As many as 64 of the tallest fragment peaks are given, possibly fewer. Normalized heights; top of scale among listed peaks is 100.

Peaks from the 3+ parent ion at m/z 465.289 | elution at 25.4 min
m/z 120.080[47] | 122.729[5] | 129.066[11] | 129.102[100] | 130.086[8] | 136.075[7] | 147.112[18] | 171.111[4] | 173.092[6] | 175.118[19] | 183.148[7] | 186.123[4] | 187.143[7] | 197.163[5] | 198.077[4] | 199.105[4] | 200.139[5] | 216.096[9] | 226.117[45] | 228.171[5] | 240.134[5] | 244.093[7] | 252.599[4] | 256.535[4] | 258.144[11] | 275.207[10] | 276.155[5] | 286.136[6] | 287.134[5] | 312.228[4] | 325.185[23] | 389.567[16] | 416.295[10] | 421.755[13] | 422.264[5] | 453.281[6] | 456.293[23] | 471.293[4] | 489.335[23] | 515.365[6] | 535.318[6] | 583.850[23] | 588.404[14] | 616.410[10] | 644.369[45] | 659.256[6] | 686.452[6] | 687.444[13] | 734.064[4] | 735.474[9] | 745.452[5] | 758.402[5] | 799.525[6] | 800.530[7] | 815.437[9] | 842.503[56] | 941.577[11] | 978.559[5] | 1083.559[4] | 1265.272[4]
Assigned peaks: {"y1": 175.118, "y3-NH3(2+)": 200.139, "b2": 228.171, "internal-VPQ": 325.185, "y10(3+)": 389.567, "y3": 416.295, "y7(2+)": 421.755, "b4": 453.281, "y8(2+)": 471.293, "y4": 515.365, "y9(2+)": 535.318, "y10(2+)": 583.850, "y5": 616.410, "y6": 745.452, "y7": 842.503, "y8": 941.577, "b9": 978.559}
Match: KVPQVPETVLKR
Conf.: near certain, 99%
Modifications: none; Monoisotopic mass: 1392.8453 Da; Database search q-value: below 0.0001; Protein match: Large ribosomal subunit protein uL30 (rpl-7, O01802); Protein positions: 6-17

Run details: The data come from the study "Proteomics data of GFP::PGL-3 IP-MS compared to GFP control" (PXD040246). Sampled organism(s): Caenorhabditis elegans. Sample conditions: material: embryos; treatment: heat stress (26 °C); extract: GFP-Trap immunoprecipitation. The digestion used trypsin. The fragmentation method was HCD, and the measurements were made on Orbitrap Exploris 480.